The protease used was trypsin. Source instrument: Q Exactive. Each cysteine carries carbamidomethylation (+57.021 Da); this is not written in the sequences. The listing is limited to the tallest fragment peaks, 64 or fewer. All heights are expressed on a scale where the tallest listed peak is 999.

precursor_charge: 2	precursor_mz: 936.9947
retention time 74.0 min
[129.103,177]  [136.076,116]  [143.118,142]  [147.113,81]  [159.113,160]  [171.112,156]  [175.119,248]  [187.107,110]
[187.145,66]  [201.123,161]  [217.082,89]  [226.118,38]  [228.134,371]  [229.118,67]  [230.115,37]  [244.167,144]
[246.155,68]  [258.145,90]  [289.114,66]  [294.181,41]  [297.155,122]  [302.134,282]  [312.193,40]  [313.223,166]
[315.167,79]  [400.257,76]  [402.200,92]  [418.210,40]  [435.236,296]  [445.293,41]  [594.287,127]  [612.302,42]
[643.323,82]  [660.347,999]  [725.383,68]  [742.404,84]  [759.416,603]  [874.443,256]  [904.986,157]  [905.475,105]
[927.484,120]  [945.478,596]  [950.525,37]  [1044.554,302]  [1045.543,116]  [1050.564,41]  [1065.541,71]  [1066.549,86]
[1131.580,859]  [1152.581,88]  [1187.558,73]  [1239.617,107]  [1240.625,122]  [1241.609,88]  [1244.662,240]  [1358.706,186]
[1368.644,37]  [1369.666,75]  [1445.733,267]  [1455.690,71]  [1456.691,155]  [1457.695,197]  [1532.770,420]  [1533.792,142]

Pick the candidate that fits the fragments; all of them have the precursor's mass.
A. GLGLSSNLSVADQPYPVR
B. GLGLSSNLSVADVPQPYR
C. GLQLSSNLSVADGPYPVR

Choice B, GLGLSSNLSVADVPQPYR. Matched fragment ions of the b and y series: 13 for A, 15 for B and 3 for C.

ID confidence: 0.99
Explained peaks: 136.08 immonium Y; 143.12 a2; 159.11 int(SV-CO); 171.11 b2; 175.12 y1; 187.11 int(SV); 201.12 int(LS); 226.12 int(PQ); 228.13 b3; 258.15 int(GLS); 289.11 int(SSN); 297.16 int(SNL-H2O); 315.17 int(SNL); 402.20 int(LSSN); 418.21 y3-NH3; 435.24 y3; 612.30 b7-NH3; 643.32 y5-NH3; 660.35 y5; 725.38 b8-NH3; 742.40 b8; 759.42 y6; 874.44 y7; 945.48 y8; 1044.55 y9; 1131.58 y10; 1244.66 y11; 1358.71 y12; 1445.73 y13; 1532.77 y14